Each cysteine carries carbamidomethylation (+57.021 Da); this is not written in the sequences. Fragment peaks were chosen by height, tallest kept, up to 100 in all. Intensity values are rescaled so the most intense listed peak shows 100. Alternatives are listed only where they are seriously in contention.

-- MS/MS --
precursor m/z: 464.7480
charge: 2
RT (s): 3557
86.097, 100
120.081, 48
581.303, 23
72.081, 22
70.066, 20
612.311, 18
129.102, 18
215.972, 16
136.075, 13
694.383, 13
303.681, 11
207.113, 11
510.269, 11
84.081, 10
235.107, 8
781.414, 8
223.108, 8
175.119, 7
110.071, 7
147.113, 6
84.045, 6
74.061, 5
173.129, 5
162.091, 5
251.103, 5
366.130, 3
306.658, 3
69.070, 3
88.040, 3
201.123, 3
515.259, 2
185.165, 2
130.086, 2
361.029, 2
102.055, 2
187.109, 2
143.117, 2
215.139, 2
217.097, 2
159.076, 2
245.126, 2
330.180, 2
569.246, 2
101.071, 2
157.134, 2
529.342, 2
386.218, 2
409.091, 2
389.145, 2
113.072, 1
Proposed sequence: FSIATFSR
Confidence: firm
Monoisotopic mass: 927.4814 Da; Precursor error: +0.0 ppm; Matched intensity: 54%; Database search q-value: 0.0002; Measured neutral mass: 927.481 Da; Order not shown by the fragments: T5-S7
Annotated peaks: 74.06: imm(T); 86.10: imm(L/I); 120.08: imm(F); 173.13: internal SI-CO; 175.12: y(1); 201.12: internal SI; 207.11: a(2); 217.10: b(2)-H2O; 235.11: b(2); 245.13: y(2)-NH3; 330.18: b(3)-H2O; 510.27: y(4); 581.30: y(5); 694.38: y(6); 781.41: y(7)

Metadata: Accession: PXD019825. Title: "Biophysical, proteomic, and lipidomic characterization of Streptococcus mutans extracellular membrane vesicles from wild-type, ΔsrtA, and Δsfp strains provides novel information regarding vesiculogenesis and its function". Source species: Streptococcus mutans serotype C. Enzymatic digestion was performed using trypsin. Tandem mass spectra were obtained on Q Exactive HF.